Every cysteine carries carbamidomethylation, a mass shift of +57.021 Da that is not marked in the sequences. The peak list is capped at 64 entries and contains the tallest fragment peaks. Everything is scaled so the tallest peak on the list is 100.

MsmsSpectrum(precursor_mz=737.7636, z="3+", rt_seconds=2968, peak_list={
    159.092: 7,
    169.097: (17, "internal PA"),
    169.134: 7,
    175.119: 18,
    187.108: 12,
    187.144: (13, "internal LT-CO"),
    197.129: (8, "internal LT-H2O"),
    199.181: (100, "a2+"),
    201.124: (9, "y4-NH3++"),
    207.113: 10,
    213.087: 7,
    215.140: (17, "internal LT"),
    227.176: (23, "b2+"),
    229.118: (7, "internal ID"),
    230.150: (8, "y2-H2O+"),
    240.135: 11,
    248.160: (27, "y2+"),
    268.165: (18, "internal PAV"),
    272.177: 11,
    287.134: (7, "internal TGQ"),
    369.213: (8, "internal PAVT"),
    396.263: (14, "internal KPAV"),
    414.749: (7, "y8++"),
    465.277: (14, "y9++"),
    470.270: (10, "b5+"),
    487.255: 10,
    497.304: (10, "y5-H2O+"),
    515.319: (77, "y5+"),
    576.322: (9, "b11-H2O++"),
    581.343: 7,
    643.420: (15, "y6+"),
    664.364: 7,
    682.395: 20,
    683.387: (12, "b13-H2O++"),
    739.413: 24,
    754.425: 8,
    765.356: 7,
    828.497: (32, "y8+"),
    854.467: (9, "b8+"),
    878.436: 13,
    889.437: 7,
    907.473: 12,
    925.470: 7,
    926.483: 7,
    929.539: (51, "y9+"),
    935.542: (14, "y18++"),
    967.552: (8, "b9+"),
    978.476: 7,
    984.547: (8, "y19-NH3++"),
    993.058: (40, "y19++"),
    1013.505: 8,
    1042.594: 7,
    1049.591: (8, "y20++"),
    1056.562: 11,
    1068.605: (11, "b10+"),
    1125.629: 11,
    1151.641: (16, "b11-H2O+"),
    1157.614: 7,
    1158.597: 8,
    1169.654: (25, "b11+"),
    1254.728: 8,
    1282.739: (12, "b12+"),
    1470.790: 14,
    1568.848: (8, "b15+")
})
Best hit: LIDGAIRDLTTITGQKPAVTK
Certainty: near certain
Mods: none
Molecular formula: C97H171N27O31
Calculated mass: 2210.2634 Da
Mass error: +2.5 ppm
Intensity explained: 70%
Protein: Large ribosomal subunit protein uL5 (rplE, A0ABY6IA52)
Location: 54-74
Observed mass: 2210.269 Da
Order taken from the database: G4-A5, I6-D8, G14-Q15, P17-V19, T20-K21

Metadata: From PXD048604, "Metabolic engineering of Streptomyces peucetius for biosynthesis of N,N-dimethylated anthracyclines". Sample species: Streptomyces peucetius subsp. caesius. For digestion, trypsin was used. Note that the data were acquired on Q Exactive HF with HCD fragmentation.